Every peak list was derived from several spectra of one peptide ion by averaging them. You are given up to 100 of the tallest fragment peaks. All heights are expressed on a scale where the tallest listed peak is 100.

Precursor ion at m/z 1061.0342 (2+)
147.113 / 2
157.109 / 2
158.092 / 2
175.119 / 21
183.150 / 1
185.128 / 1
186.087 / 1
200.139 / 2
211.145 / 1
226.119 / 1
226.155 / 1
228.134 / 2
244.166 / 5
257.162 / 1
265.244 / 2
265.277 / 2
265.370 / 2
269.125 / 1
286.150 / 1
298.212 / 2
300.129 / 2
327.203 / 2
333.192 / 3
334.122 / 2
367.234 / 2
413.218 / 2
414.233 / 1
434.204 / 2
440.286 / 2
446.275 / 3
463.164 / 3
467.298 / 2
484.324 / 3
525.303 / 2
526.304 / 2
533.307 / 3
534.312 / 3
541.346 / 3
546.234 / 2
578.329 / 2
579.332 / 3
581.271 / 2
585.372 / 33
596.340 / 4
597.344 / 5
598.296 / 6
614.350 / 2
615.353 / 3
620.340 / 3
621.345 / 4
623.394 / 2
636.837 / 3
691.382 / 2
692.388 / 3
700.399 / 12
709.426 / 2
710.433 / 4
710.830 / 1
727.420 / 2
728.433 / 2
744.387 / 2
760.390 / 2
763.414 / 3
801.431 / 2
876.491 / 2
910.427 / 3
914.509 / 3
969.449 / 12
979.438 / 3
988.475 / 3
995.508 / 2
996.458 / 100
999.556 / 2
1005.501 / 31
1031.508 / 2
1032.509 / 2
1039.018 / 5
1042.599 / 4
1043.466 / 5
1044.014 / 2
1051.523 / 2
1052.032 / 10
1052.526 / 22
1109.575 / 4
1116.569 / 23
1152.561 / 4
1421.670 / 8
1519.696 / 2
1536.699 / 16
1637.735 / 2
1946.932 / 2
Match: RELLSQYDFPGDDTPIVR
Confidence: probable
Competing matches: none close
Mods: none | Molecular formula: C94H145N25O31 | Calculated monoisotopic mass: 2120.0538 Da | Bonds covered: 7 of 17
What each peak is: {"y1-H2O": 157.109, "y1-NH3": 158.092, "y1": 175.119, "int. PI-CO": 183.150, "int. PI": 211.145, "y2-NH3": 257.162, "b2-NH3": 269.125, "b2": 286.150, "y4-NH3": 467.298, "y4": 484.324, "y5": 585.372, "y6": 700.399, "b8-NH3": 988.475, "b8": 1005.501, "p-H2O^2+": 1052.032, "p-NH3^2+": 1052.526, "y10": 1116.569, "b9": 1152.561, "b12": 1421.670, "b13": 1536.699, "b14": 1637.735}

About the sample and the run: Source organism: Escherichia coli. These are HCD spectra.